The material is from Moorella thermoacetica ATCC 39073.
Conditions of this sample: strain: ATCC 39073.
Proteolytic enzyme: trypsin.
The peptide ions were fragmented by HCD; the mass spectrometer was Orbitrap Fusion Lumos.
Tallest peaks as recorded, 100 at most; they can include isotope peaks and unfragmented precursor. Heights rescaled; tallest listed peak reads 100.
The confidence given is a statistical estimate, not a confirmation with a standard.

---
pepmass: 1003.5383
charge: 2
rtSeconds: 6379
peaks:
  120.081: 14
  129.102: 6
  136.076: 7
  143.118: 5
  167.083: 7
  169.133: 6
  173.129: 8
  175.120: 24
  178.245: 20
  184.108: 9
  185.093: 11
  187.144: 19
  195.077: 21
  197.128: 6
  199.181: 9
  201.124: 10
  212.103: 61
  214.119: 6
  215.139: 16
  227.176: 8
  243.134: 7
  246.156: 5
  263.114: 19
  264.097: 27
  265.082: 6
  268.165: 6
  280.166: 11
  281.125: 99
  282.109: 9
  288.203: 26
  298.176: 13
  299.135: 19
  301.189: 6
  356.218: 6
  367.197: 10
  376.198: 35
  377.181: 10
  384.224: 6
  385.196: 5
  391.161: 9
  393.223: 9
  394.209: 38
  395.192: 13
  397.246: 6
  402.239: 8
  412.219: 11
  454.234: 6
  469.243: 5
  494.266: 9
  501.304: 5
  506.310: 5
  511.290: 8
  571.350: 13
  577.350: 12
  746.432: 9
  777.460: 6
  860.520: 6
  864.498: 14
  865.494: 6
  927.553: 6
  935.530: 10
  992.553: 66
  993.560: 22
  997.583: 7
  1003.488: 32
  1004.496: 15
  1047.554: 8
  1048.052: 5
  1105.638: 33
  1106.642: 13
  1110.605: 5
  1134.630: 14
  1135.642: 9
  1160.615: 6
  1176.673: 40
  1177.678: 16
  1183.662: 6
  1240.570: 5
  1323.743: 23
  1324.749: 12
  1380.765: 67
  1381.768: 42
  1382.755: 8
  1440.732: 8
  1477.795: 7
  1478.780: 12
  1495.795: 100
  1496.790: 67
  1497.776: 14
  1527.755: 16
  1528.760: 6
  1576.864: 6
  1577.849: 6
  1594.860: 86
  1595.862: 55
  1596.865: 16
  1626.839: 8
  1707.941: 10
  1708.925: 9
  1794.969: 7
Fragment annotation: 175.120 (y1) | 246.156 (y2) | 393.223 (y3) | 506.310 (y4) | 577.350 (y5) | 777.460 (y7) | 864.498 (y8) | 935.530 (y9) | 992.553 (y10) | 1105.638 (y11) | 1176.673 (y12) | 1323.743 (y13) | 1380.765 (y14) | 1495.795 (y15) | 1594.860 (y16) | 1707.941 (y17) | 1794.969 (y18) | 212.103 (b2) | 299.135 (b3) | 412.219 (b4) | 511.290 (b5) | 376.198 (y3-NH3) | 1477.795 (y15-H2O) | 1478.780 (y15-NH3) | 1576.864 (y16-H2O) | 195.077 (b2-NH3) | 281.125 (b3-H2O) | 282.109 (b3-NH3) | 394.209 (b4-H2O) | 395.192 (b4-NH3) | 494.266 (b5-NH3) | 184.108 (a2) | 384.224 (a4) | 167.083 (int(PS-H2O)) | 173.129 (int(SI-CO)) | 185.093 (int(PS)) | 201.124 (int(SI)) | 280.166 (int(PSI-H2O)) | 298.176 (int(PSI)) | 391.161 (int(N[Deamidated]GFA)) | 397.246 (int(PSIV)) | 120.081 (immonium F) | 865.494 (y8 isotope) | 993.560 (y10 isotope) | 1106.642 (y11 isotope) | 1177.678 (y12 isotope) | 1324.749 (y13 isotope) | 1381.768 (y14 isotope) | 1496.790 (y15 isotope) | 1595.862 (y16 isotope) | 1596.865 (y16 2nd isotope)
Peptide call: NPSIVN[Deamidated]GFALGASSIALFAR, 0.99
Modified residues: deamidation on N6
Formula: C91H144N24O27
Calculated mass: 2005.0633 Da
Mass error: -0.6 ppm
Explained intensity: 72%
Cleavages seen: 17 of 19
Source protein: Putative K(+)-stimulated pyrophosphate-energized sodium pump 1 (hppA1, Q2RIS7)
Residues: 155-174
Protein's organism: Moorella thermoacetica
Precursor neutral mass: 2005.062 Da
Order taken from the database: N1-P2, S14-I15